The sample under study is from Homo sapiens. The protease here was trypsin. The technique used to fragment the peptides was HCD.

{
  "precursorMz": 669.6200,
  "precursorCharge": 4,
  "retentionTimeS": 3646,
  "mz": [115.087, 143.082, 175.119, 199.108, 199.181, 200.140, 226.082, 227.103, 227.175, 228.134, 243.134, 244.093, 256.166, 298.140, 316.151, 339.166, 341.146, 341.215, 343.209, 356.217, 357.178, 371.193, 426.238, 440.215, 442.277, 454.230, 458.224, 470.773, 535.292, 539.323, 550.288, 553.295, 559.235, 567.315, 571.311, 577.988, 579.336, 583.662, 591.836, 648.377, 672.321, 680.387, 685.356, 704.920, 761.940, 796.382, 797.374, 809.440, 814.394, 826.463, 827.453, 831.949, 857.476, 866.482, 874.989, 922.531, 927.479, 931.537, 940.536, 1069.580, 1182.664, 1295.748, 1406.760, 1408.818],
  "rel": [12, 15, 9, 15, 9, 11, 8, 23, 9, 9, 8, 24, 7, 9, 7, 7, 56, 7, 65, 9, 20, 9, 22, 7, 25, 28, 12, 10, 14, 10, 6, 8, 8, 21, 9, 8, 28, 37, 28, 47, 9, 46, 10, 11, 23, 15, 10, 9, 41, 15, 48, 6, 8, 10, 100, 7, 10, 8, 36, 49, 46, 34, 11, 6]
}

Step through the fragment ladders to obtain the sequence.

The neutral mass is 2674.451 Da for the 4+ precursor at m/z 669.6200.

The y series is read from the C-terminus and starts from water plus a proton (19.018):
y1 175.119: +156.101 = R
y3 343.209: +168.090 = a gap that may be A + P (this step gives no order)
y4 442.277: +99.068 = V
y5 579.336: +137.059 = H
y6 680.387: +101.051 = T
y7 827.453: +147.066 = F
y8 940.536: +113.083 = L/I
y9 1069.580: +129.044 = E
y10 1182.664: +113.084 = L/I
y11 1295.748: +113.084 = L/I
From the final y ion to the full peptide (MH+): 1379.71 = an unresolved gap

From a start of one proton (1.007), the b ions read from the N-terminal end:
b2 143.082: +142.075 = maybe A + A
b3 256.166: +113.084 = L/I
b4 371.193: +115.027 = D
b5 458.224: +87.031 = S
b6 571.311: +113.087 = L/I
b7 685.356: +114.045 = N
b8 814.394: +129.038 = E
b9 927.479: +113.085 = L/I

b 927.479 plus y 1295.748 differs from the neutral mass plus two protons by 453.24 = an unresolved gap

So far the sequence reads <142.075>LDSLNEL<453.24>LLELFTHV<168.090>R, with masses in place of the unread parts. L = Leu or Ile.

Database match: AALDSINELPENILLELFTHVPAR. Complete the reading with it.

Gap 142.075 -> AA (142.074)
Gap 453.24 -> PENI (453.222)
Gap 168.090 -> PA (168.090)
Peptide mass: 2674.433 Da (calculated).

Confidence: 99%
Peak labels: y15(2+) = 874.989, y3 = 343.209, PEN internal = 341.146, y9 = 1069.580, y7 = 827.453, y11(2+) = 648.377, y6 = 680.387, y10 = 1182.664, b8 = 814.394, y15(3+) = 583.662, y8 = 940.536, y11 = 1295.748, NELP internal = 454.230, y10(2+) = 591.836, y5 = 579.336, y4 = 442.277, NE internal = 244.093, PE internal = 227.103, y13(2+) = 761.940, PENIL internal = 567.315, INE internal = 357.178, y14(2+) = 826.463, b2 = 143.082, PE-CO internal = 199.108, b8-H2O = 796.382, y9(2+) = 535.292, a2 = 115.087, b5 = 458.224, y12(2+) = 704.920, IN-CO internal = 200.140, y8(2+) = 470.773, y15-NH3(2+) = 866.482, b9 = 927.479, b8-NH3 = 797.374, b7 = 685.356, IL-CO internal = 199.181, IL internal = 227.175, y7-H2O = 809.440, LDS-H2O internal = 298.140, y1 = 175.119, LLE internal = 356.217, b4 = 371.193, IN internal = 228.134, b6 = 571.311, NE-H2O internal = 226.082, b6-H2O = 553.295, y16(2+) = 931.537, EL internal = 243.134, b5-H2O = 440.215, y8-H2O = 922.531, LDS internal = 316.151, INE-H2O internal = 339.166, b3 = 256.166